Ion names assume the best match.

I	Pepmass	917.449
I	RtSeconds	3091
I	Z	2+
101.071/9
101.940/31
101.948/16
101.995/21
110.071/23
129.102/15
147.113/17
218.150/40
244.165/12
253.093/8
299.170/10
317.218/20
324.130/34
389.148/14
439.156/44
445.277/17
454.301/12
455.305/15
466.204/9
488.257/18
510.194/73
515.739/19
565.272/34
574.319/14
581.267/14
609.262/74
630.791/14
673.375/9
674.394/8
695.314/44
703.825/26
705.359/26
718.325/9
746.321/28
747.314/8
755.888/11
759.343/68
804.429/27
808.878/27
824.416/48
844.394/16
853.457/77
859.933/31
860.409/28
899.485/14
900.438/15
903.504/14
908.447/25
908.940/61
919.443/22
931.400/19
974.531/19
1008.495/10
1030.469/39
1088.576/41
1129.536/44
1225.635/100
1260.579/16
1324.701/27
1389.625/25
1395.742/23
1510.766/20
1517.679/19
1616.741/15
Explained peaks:
101.071	Q immonium
110.071	H immonium
129.102	y1-H2O
147.113	y1
218.150	y2
253.093	HD internal
299.170	QVA internal
317.218	y3
324.130	b3
389.148	MEQ internal
439.156	b4
445.277	y4
466.204	b9++
510.194	b5
515.739	b10++
565.272	b11++
574.319	y5
581.267	a6
609.262	b6
630.791	b12++
695.314	b13++
705.359	y6
718.325	a7
746.321	b7
755.888	y14++
759.343	b14++
804.429	y7
808.878	b15++
824.416	y15++
844.394	b16++
859.933	y16++
903.504	y8
908.447	precursor-H2O++
908.940	precursor-NH3++
931.400	b9
974.531	y9
1030.469	b10
1088.576	y10
1129.536	b11
1225.635	y11
1260.579	b12
1324.701	y12
1389.625	b13
1395.742	y13
1510.766	y14
1517.679	b14
1616.741	b15
Plausible peptides: {"DAHDAVHNAVVMEQVAK": "99%"}
Mods: none; Molecular formula: C77H124N24O26S; Monoisotopic mass: 1832.8839 Da; Matched intensity: 80%; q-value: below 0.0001; Precursor neutral mass: 1832.883 Da; Order taken from the database: none

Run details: Protease used: trypsin. Spectra from Orbitrap Exploris 480, fragmentation method HCD.